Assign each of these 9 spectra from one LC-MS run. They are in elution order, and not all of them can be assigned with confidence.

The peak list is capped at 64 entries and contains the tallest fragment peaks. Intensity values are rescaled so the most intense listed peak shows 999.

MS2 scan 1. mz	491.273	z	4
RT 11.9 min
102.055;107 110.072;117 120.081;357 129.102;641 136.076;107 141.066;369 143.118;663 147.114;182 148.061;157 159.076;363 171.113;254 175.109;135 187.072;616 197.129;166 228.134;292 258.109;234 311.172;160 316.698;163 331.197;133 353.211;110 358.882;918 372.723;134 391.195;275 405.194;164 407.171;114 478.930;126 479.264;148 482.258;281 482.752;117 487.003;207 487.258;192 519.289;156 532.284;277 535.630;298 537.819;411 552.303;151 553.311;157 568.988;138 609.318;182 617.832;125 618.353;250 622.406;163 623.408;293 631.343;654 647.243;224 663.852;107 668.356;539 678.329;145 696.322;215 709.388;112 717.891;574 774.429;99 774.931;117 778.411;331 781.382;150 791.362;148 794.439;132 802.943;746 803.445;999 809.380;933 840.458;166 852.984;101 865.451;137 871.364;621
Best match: ADAVGLVTEHKHLEEKGK selected as M+1
Certainty: very high
Elemental formula: C85H141N25O28
Calculated mass: 1960.0378 Da
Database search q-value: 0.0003
Protein match: FeMo cofactor biosynthesis protein NifB (MMP0658, Q6LZH0)
Residues whose order the peaks leave open: A1-D2, H10-K11, H12-G17
Fragment ions: {"y1": 147.114, "y7": 840.458, "y9++": 553.311, "y10++": 617.832, "y11++": 668.356, "y12++": 717.891, "y12+++": 478.930, "y13++": 774.429, "y14++": 802.943, "y14+++": 535.630, "b2": 187.072, "b3": 258.109, "y1-H2O": 129.102, "y10-NH3++": 609.318, "b8-H2O": 709.388, "b11-H2O++": 552.303, "a2": 159.076, "int AVG": 228.134, "imm E": 102.055, "imm H": 110.072, "y12+++ iso1": 479.264, "y13++ iso1": 774.931, "y14++ iso1": 803.445}

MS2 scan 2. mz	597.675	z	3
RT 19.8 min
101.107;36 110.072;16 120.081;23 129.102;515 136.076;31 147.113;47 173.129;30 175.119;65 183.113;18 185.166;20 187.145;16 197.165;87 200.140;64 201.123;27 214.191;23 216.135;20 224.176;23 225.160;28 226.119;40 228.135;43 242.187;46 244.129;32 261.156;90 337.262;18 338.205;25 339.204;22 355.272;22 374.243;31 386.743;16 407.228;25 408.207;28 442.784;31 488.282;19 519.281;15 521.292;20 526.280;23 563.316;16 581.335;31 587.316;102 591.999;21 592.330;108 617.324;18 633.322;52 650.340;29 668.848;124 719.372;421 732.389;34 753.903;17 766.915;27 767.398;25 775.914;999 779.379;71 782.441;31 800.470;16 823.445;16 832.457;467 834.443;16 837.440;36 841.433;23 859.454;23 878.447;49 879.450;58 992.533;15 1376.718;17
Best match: NLKSKEVIVEEISSSK selected as M+1
Certainty: high
Elemental formula: C77H136N20O28
Calculated mass: 1788.9833 Da
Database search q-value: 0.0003
Protein match: CBS domain-containing protein (MMP1251, Q6LXU6)
Residues whose order the peaks leave open: N1-L2, K3-I8
Fragment ions: {"y1": 147.113, "y4": 408.207, "y5": 521.292, "y6": 650.340, "y7": 779.379, "y8": 878.447, "b2": 228.135, "y1-H2O": 129.102, "y2-H2O": 216.135, "b3-NH3": 339.204, "b7-NH3": 782.441, "a2": 200.140, "imm K": 101.107, "y8 iso1": 879.450}

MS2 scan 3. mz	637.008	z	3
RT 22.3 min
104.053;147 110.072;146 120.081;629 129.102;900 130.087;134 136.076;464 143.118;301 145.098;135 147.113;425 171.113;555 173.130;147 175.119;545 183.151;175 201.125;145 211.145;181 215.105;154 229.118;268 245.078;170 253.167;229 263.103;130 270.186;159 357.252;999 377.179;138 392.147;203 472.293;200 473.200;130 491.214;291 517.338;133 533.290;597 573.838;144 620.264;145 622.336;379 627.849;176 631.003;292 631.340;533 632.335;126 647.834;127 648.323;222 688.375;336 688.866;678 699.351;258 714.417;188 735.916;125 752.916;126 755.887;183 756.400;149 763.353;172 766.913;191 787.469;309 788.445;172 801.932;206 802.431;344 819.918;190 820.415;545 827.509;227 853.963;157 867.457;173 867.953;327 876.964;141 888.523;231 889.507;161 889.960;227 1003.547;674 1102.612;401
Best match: LREITTIYRN(deam)DGVAMR
Certainty: very high
Elemental formula: C81H137N25O26S
Calculated mass: 1907.9887 Da
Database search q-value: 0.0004
Protein match: Methyl-coenzyme M reductase subunit gamma (mcrG, Q6LWZ6)
Residues whose order the peaks leave open: L1-R2, Y8-R9, G12-V13
Fragment ions: {"y1": 175.119, "y5": 533.290, "y6": 648.323, "y7": 763.353, "y12++": 699.351, "y13++": 755.887, "y14++": 820.415, "b6": 714.417, "b7": 827.509, "b9++": 573.838, "b11++": 688.866, "b13++": 766.913, "b14++": 802.431, "b15++": 867.953, "y15-NH3++": 889.960, "b2-NH3": 253.167, "precursor-H2O+++": 631.003, "imm M": 104.053, "imm Y": 136.076, "precursor-H2O+++ iso1": 631.340}

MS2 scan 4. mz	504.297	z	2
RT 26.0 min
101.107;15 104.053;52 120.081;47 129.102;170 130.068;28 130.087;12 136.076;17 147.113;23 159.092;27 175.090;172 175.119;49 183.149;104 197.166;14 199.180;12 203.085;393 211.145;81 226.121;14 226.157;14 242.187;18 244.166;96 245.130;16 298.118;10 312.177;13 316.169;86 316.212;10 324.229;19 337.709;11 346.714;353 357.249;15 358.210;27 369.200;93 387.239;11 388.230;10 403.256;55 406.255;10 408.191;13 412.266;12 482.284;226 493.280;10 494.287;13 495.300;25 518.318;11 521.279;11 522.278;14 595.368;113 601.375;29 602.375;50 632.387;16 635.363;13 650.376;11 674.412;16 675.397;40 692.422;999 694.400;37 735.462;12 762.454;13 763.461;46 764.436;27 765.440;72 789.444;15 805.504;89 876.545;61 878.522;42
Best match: MALPIIGHR
Certainty: very high
Elemental formula: C45H78N14O10S
Calculated mass: 1006.5746 Da
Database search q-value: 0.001
Protein match: Aspartate aminotransferase (aspC, Q6M080)
Residues whose order the peaks leave open: none
Fragment ions: {"y1": 175.119, "y2": 312.177, "y3": 369.200, "y4": 482.284, "y5": 595.368, "y6": 692.422, "y6++": 346.714, "y7": 805.504, "y7++": 403.256, "y8": 876.545, "b2": 203.085, "b3": 316.169, "y6-NH3": 675.397, "a2": 175.090, "int LP-CO": 183.149, "int LP": 211.145, "int LPI": 324.229, "imm M": 104.053}

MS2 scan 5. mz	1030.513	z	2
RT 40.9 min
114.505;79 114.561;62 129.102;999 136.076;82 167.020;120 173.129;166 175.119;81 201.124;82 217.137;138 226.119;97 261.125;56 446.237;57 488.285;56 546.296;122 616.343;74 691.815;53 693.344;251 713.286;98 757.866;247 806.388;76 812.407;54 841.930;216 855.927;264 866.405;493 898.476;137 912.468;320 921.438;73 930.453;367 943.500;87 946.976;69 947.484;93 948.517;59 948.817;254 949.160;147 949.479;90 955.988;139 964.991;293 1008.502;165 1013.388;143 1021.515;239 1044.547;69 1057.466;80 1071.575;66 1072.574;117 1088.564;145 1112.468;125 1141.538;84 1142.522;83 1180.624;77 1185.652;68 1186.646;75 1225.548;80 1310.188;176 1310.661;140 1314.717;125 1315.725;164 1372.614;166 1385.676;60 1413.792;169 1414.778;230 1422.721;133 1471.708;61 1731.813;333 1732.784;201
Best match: TVKPYVFIVGQDEPVISM with a calcium ion in place of two protons (+37.947 Da); the site is not settled
Certainty: high
Protein match: Small ribosomal subunit protein eS4 (rps4e, P62428)
Fragment ions: {"y5": 546.296, "y6": 713.286, "y9": 1013.388, "y10": 1112.468, "y11": 1225.548, "y12": 1372.614, "y13": 1471.708, "y15": 1731.813, "y16++": 930.453, "b2": 201.124, "b13++": 757.866, "b14++": 806.388, "b15++": 855.927, "b16++": 912.468, "b17++": 955.988, "y16-H2O++": 921.438, "b17-H2O++": 946.976, "b17-NH3++": 947.484, "a2": 173.129, "precursor-H2O++": 1021.515, "int VKPY": 488.285, "imm Y": 136.076}

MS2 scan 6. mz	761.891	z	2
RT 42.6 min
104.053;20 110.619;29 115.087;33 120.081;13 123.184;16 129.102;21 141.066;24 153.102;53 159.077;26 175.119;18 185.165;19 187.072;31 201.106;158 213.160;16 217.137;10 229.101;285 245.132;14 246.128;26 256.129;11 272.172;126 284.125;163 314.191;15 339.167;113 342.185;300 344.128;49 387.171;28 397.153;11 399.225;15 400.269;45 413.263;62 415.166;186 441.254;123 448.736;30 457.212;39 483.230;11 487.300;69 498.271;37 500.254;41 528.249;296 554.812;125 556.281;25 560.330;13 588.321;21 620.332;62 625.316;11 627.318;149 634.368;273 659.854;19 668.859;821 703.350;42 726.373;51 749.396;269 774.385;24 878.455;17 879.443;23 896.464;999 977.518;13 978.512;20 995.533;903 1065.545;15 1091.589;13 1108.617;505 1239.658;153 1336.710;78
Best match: ADPMLVFDFSKPR
Certainty: very high
Elemental formula: C70H107N17O19S
Calculated mass: 1521.7650 Da
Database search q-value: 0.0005
Protein match: Methyl-coenzyme M reductase subunit alpha (mcrA, Q6LWZ5)
Residues whose order the peaks leave open: none
Fragment ions: {"y1": 175.119, "y2": 272.172, "y3": 400.269, "y4": 487.300, "y5": 634.368, "y6": 749.396, "y7": 896.464, "y7++": 448.736, "y8": 995.533, "y8++": 498.271, "y9": 1108.617, "y9++": 554.812, "y10": 1239.658, "y10++": 620.332, "y11": 1336.710, "y11++": 668.859, "y12++": 726.373, "b2": 187.072, "b3": 284.125, "b4": 415.166, "b5": 528.249, "b6": 627.318, "b7": 774.385, "y7-H2O": 878.455, "y7-NH3": 879.443, "y8-H2O": 977.518, "y8-NH3": 978.512, "y9-NH3": 1091.589, "y11-H2O++": 659.854, "b4-H2O": 397.153, "a2": 159.077, "a3": 256.129, "a4": 387.171, "a5": 500.254, "int LV-CO": 185.165, "int PM-CO": 201.106, "int LV": 213.160, "int ML-CO": 217.137, "int PM": 229.101, "int ML": 245.132, "int PML": 342.185, "int DPM": 344.128, "int PMLV": 441.254, "int DPML": 457.212, "int PMLVF": 588.321, "int PMLVFD": 703.350, "imm M": 104.053, "imm F": 120.081}

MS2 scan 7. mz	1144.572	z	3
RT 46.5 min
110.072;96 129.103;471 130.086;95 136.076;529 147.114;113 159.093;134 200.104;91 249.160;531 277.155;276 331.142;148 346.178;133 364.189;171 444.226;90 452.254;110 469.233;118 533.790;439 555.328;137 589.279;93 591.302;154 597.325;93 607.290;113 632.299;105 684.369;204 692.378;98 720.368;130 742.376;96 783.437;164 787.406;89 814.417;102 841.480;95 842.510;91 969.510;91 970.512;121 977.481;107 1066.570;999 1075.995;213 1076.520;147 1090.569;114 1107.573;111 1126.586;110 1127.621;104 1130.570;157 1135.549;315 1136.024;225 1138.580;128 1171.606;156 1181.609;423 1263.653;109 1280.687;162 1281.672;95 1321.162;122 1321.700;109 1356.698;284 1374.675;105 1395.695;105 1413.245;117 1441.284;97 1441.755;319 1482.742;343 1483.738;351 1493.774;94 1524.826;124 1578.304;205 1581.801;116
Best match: YISWGIADALKPEELYVSDVDPWVEHATVK selected as M+1
Certainty: low
Runners-up: YLSWGIADALKPEELYVSDVDPWVEHATVK selected as M+1 - low
Fragment ions for the leading candidate: {"y1": 147.114, "y5": 555.328, "y6": 684.369, "y7": 783.437, "y8": 969.510, "y9": 1066.570, "y9++": 533.790, "y10": 1181.609, "y10++": 591.302, "y11": 1280.687, "y12": 1395.695, "y13": 1482.742, "y14": 1581.801, "b2": 277.155, "b3": 364.189, "b5": 607.290, "b6": 720.368, "b9": 977.481, "b10": 1090.569, "b14++": 787.406, "y1-H2O": 129.103, "y1-NH3": 130.086, "y11-NH3": 1263.653, "b3-H2O": 346.178, "b5-H2O": 589.279, "a2": 249.160, "a6": 692.378, "precursor-NH3+++": 1138.580, "int SWG": 331.142, "int ISWG": 444.226, "int PEEL": 469.233, "int PEELY": 632.299, "imm H": 110.072, "imm Y": 136.076, "imm W": 159.093, "y8 iso1": 970.512, "y13 iso1": 1483.738}

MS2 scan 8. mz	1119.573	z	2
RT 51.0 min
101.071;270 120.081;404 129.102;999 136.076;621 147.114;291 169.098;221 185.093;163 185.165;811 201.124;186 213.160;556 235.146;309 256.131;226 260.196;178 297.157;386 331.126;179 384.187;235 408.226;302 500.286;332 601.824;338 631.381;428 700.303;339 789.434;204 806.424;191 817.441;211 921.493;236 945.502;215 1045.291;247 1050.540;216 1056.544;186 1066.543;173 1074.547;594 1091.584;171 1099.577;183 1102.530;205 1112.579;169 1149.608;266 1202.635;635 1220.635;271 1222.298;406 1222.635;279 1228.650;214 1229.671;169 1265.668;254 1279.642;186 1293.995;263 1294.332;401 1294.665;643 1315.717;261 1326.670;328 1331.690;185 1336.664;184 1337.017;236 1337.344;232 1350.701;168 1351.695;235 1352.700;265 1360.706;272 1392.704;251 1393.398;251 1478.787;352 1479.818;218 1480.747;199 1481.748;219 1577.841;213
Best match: ISAGDVDVEMAVEGTELIFNK selected as M+1
Certainty: high
Elemental formula: C97H157N23O35S
Calculated mass: 2236.0933 Da
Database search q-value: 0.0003
Protein match: NYN domain-containing protein (MMP1050, Q6LYE1)
Residues whose order the peaks leave open: I1-S2, A3-V8, G14-I18, F19-N20
Fragment ions: {"y1": 147.114, "y3": 408.226, "y8": 921.493, "y9": 1050.540, "y10": 1149.608, "y11": 1220.635, "y12": 1351.695, "y13": 1480.747, "b2": 201.124, "y1-H2O": 129.102, "y11-H2O": 1202.635, "y11-H2O++": 601.824, "imm F": 120.081, "y12 iso1": 1352.700, "y13 iso1": 1481.748}

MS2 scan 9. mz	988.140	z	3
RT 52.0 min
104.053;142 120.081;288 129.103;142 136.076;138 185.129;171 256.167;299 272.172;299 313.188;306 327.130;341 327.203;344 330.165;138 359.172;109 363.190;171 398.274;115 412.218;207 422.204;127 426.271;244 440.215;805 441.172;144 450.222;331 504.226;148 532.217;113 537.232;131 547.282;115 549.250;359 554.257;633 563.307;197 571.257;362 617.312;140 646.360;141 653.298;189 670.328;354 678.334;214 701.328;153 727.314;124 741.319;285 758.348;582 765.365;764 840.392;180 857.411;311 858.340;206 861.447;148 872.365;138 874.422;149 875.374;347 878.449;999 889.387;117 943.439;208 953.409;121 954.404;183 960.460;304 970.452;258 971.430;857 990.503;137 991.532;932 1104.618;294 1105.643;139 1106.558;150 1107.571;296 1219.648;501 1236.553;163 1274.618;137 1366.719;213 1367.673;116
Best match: IAAAVGYSGAEMDMNNFDIIISDISSEK selected as M+1
Certainty: high
Elemental formula: C127H201N31O46S2
Calculated mass: 2960.3783 Da
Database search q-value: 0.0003
Protein match: Glutamate N-acetyltransferase (argJ, P62065)
Residues whose order the peaks leave open: I1-A2, G6-Y7, S8-A10, M12-D13, M14-N16, S26-K28
Fragment ions: {"y3": 363.190, "y4": 450.222, "y5": 563.307, "y6": 678.334, "y7": 765.365, "y8": 878.449, "y9": 991.532, "y10": 1104.618, "y11": 1219.648, "y12": 1366.719, "b2": 185.129, "b3": 256.167, "b4": 327.203, "b5": 426.271, "b7": 646.360, "b10": 861.447, "b11": 990.503, "b13": 1236.553, "y1-H2O": 129.103, "int AAAV": 313.188, "imm M": 104.053, "imm F": 120.081, "imm Y": 136.076}

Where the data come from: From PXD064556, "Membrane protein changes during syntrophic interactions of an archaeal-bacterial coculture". Organisms in this study: Nitratidesulfovibrio vulgaris str. Hildenborough and Methanococcus maripaludis S2. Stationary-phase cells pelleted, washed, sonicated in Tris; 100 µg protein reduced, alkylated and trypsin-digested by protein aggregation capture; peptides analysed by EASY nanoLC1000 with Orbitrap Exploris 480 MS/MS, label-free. Sample conditions: treatment: monoculture; material: whole cells; medium: CCMA medium, anaerobic, 37 °C; time: stationary phase. Digested with trypsin. Fragmentation was carried out by HCD, with Orbitrap Exploris 480 as the instrument.